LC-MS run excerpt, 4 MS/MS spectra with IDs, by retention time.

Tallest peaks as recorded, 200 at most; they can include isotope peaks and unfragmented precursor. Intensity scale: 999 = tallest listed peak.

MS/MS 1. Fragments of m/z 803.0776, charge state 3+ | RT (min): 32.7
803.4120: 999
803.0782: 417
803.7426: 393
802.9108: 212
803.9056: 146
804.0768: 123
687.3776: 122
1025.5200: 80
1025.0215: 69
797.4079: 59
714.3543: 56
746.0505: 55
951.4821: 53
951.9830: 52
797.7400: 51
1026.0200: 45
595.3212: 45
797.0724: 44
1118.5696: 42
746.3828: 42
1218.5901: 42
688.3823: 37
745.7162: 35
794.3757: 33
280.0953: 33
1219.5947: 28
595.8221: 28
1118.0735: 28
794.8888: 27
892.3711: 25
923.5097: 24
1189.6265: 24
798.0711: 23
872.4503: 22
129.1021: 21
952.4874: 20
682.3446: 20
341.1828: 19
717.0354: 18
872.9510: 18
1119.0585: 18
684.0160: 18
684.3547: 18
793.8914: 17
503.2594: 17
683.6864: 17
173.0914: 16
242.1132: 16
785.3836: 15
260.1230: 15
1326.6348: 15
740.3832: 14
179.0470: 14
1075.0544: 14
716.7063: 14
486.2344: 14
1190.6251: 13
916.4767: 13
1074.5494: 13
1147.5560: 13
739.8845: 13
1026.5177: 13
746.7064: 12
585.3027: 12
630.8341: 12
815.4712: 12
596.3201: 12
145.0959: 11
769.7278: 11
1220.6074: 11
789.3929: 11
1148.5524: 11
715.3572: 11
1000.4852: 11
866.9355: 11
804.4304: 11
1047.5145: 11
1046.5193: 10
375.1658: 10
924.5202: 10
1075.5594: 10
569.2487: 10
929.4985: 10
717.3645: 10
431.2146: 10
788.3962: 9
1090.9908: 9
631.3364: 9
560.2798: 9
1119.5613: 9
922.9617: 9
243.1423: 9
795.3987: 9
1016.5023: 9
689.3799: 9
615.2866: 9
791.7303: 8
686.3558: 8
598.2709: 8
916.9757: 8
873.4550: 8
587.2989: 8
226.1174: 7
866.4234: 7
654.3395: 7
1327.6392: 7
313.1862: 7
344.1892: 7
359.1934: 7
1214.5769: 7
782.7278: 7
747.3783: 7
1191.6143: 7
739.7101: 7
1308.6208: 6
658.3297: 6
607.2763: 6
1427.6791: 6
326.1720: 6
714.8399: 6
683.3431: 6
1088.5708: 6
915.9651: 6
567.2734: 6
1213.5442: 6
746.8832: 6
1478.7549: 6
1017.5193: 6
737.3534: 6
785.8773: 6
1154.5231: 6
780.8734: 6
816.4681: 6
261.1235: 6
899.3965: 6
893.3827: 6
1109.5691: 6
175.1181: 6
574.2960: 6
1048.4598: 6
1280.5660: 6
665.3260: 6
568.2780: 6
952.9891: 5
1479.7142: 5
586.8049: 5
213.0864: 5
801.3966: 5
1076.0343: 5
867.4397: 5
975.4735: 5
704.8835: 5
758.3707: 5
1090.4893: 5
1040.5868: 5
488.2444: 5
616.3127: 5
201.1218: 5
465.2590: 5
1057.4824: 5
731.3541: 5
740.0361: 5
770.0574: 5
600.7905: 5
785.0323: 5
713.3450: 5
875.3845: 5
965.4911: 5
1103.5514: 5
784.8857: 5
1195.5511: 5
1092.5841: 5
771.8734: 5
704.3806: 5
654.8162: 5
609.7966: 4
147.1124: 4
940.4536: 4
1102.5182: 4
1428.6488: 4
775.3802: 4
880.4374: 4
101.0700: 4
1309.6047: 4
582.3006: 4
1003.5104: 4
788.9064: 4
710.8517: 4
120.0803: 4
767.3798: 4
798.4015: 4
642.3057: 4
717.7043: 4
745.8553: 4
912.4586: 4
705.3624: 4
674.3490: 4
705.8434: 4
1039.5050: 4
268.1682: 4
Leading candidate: TASVFGTHQAFAPYNKPSLSGAR
Confidence: secure, 99%
Modified residues: none; Calculated mass: 2406.2080 Da
Fragment annotation: 803.4120: precursor^3+ 13C, 803.0782: precursor^3+, 803.7426: precursor^3+ 13C2, 804.0768: precursor^3+ 13C3, 687.3776: y7, 1025.5200: y19^2+ 13C, 1025.0215: y19^2+, 797.4079: precursor-18^3+ 13C, 746.0505: y21^3+ 13C, 951.4821: y18^2+, 951.9830: y18^2+ 13C, 797.7400: precursor-18^3+ 13C2, 1026.0200: y19^2+ 13C2, 595.3212: y11^2+, 797.0724: precursor-18^3+, 1118.5696: y21^2+ 13C, 746.3828: y21^3+ 13C2, 1218.5901: b12, 688.3823: y7 13C, 745.7162: y21^3+, 1219.5947: b12 13C, 595.8221: y11^2+ 13C, 1118.0735: y21^2+, 1189.6265: y11, 798.0711: precursor-18^3+ 13C3, 872.4503: y16^2+, 952.4874: y18^2+ 13C2, 341.1828: b4-18, 717.0354: y20^3+ 13C, 872.9510: y16^2+ 13C, 503.2594: internal PYNK, 173.0914: b2, 242.1132: b3-18, 260.1230: b3, 740.3832: y14^2+ 13C, 1075.0544: y20^2+ 13C, 716.7063: y20^3+, 1190.6251: y11 13C, 1074.5494: y20^2+, 1147.5560: b11, 739.8845: y14^2+, 1026.5177: y19^2+ 13C3, 630.8341: y12^2+, 815.4712: y8, 596.3201: y11^2+ 13C2, 145.0959: a2, 1220.6074: b12 13C2, 1148.5524: b11 13C, 1000.4852: b10, 375.1658: internal PYN, 1075.5594: y20^2+ 13C2, 929.4985: y9, 717.3645: y20^3+ 13C2, 631.3364: y12^2+ 13C, 1119.5613: a11, 922.9617: y17^2+, 243.1423: y5-18^2+, 1016.5023: y19-17^2+, 689.3799: y7 13C2, 873.4550: y16^2+ 13C2, 313.1862: internal KPS, 344.1892: y7^2+, 359.1934: b4, 658.3297: b13^2+, 1478.7549: y14, 816.4681: y8 13C, 261.1235: internal PY, 1109.5691: y21-17^2+, 175.1181: y1, 952.9891: y18^2+ 13C3, 586.8049: y11-17^2+, 801.3966: b8, 704.8835: y13^2+ 13C, 488.2444: b5-18, 201.1218: internal SL, 465.2590: y9^2+, 731.3541: b14-17^2+, 600.7905: b12-18^2+, 1092.5841: y10, 704.3806: y13^2+, 609.7966: b12^2+, 101.0700: imm. Q, 120.0803: imm. F, 717.7043: y20^3+ 13C3

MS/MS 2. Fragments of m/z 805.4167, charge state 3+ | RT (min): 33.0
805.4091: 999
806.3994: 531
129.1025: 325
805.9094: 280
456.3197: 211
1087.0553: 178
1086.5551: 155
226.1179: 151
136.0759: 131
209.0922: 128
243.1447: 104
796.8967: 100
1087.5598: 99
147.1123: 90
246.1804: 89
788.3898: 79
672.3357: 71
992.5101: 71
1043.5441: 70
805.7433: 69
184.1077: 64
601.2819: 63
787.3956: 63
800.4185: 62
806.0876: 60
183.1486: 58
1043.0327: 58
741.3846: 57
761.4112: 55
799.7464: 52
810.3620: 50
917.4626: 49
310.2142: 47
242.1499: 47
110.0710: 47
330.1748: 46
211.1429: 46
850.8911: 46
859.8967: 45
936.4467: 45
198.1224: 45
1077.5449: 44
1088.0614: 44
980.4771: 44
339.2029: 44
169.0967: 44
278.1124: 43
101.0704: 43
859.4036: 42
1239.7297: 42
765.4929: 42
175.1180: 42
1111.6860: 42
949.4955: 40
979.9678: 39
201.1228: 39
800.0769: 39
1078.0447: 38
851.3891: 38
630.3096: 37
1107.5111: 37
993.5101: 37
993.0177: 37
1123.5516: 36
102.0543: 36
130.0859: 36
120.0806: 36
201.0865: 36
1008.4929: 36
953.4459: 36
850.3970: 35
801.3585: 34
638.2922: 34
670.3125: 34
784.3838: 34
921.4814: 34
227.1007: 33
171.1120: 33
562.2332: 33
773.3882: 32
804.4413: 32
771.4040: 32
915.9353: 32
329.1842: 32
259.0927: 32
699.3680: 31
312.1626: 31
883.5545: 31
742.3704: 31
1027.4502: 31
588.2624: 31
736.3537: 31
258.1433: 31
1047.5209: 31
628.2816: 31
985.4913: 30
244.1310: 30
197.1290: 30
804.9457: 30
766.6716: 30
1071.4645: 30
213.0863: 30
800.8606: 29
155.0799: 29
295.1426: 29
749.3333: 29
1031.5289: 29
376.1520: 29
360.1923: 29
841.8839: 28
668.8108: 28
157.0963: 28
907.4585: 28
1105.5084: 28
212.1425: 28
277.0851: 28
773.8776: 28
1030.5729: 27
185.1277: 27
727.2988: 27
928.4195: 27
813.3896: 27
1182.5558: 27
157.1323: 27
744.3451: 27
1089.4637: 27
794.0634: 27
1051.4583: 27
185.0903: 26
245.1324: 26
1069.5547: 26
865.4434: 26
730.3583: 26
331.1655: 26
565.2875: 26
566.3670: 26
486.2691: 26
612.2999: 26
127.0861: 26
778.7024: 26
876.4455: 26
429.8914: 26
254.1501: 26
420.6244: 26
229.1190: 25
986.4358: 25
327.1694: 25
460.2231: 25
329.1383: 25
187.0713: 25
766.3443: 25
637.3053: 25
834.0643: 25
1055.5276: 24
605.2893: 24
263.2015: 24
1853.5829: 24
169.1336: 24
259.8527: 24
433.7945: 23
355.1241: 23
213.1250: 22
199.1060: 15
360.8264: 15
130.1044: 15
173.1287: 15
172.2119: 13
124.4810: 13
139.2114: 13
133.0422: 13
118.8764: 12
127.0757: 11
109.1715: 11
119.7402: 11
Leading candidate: NKSTSSAMSGSHQDLSVIQPIVK
Confidence: secure, 99%
Modified residues: none; Calculated mass: 2413.2271 Da
Fragment annotation: 129.1025: y1-18, 456.3197: y4, 1087.0553: y21^2+ 13C, 1086.5551: y21^2+, 226.1179: b2-17, 243.1447: b2, 1087.5598: y21^2+ 13C2, 147.1123: y1, 246.1804: y2, 992.5101: y19^2+, 800.4185: precursor-17^3+ 13C2, 1043.0327: y20^2+, 799.7464: precursor-17^3+, 310.2142: internal PIV, 110.0710: imm. H, 330.1748: b3, 850.8911: b17-17^2+, 1077.5449: y21-18^2+, 1088.0614: y21^2+ 13C3, 980.4771: b19^2+ 13C, 339.2029: internal IQP, 101.0704: imm. Q, 859.4036: b17^2+, 1239.7297: y11, 1111.6860: y10, 979.9678: b19^2+, 800.0769: precursor-17^3+ 13C, 1078.0447: y21-18^2+ 13C, 851.3891: b17-17^2+ 13C, 993.0177: y19^2+ 13C, 130.0859: y1-17, 850.3970: b17-18^2+, 801.3585: b16-17^2+, 915.9353: b18^2+, 312.1626: b3-18, 883.5545: y8, 588.2624: b12^2+, 800.8606: b16-18^2+, 766.3443: b15^2+, 605.2893: b6, 130.1044: y1-18 13C

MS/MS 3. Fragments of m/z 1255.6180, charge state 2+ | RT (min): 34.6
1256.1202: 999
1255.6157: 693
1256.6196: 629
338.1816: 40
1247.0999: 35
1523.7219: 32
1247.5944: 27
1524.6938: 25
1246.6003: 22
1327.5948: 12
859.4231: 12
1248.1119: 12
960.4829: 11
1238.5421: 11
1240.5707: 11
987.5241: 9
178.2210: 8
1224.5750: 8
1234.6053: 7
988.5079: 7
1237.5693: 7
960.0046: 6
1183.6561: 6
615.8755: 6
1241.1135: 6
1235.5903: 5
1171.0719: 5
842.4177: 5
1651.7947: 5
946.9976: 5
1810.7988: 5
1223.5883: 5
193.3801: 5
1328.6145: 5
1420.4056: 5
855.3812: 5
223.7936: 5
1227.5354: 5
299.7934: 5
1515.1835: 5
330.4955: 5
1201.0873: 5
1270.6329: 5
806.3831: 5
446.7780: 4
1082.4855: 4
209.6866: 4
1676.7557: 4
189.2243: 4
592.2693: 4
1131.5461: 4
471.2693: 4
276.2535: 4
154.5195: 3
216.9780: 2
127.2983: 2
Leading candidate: FTSQQGPIKPVSPNSSPFGTDYR
Confidence: probable, 90%
Modified residues: none; Calculated mass: 2509.2238 Da
Fragment annotation: 1256.1202: precursor^2+ 13C, 1255.6157: precursor^2+, 1256.6196: precursor^2+ 13C2, 338.1816: y2, 1247.0999: precursor-18^2+ 13C, 1523.7219: y14, 1247.5944: precursor-18^2+ 13C2, 1246.6003: precursor-18^2+, 1327.5948: y12, 859.4231: b8, 1240.5707: y11, 987.5241: b9, 960.0046: y18^2+, 1183.6561: b11, 842.4177: b8-17, 1651.7947: y15, 855.3812: y7, 592.2693: b5, 1131.5461: y21^2+

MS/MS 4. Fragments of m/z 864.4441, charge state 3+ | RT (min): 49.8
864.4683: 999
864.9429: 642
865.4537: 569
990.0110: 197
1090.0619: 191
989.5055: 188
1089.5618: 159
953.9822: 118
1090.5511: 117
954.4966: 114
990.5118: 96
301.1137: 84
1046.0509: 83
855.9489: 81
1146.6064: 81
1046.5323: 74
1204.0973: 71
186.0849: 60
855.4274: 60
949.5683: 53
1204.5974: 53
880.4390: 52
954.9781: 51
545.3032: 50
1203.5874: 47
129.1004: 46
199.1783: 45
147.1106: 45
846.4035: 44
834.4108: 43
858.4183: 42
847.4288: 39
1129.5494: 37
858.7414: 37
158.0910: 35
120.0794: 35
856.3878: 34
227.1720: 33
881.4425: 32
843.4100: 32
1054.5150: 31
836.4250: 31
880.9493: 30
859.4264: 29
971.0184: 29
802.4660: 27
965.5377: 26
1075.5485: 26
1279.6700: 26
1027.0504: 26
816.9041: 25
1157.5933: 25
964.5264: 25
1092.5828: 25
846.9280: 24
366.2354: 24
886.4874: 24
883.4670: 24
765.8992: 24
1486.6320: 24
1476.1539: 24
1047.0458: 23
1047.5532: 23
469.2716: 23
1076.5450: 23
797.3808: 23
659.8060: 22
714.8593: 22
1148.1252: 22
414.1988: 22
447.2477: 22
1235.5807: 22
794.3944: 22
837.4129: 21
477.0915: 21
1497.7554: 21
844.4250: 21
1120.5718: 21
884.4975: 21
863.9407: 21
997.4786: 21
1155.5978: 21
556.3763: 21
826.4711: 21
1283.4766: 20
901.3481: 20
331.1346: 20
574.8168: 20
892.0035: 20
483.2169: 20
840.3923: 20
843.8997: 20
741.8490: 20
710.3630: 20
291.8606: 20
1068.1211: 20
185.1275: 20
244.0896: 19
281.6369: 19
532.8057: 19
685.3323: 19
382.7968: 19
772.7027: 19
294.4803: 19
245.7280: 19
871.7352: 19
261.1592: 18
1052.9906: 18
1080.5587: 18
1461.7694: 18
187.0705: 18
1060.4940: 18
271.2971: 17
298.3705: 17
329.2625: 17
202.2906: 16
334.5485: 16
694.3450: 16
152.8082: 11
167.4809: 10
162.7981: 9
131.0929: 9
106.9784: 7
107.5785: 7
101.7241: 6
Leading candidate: NADLSLAFQTYTIYRPGSEGFLK
Confidence: probable, 90%
Modified residues: none; Calculated mass: 2590.3068 Da
Fragment annotation: 990.0110: y17^2+ 13C, 1090.0619: y19^2+ 13C, 989.5055: y17^2+, 1089.5618: y19^2+, 953.9822: y16^2+, 990.5118: y17^2+ 13C2, 301.1137: b3, 1046.0509: y18^2+, 186.0849: b2, 880.4390: y15^2+, 129.1004: y1-18, 147.1106: y1, 158.0910: a2, 120.0794: imm. F, 765.8992: y13^2+, 414.1988: b4, 483.2169: b5-18, 1080.5587: y19-18^2+

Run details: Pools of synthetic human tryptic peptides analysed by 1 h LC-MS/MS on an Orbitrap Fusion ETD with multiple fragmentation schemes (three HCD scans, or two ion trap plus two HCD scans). Recorded for this sample: run type: standard. Note that fragmentation was by HCD. Origin: chemical peptide synthesis.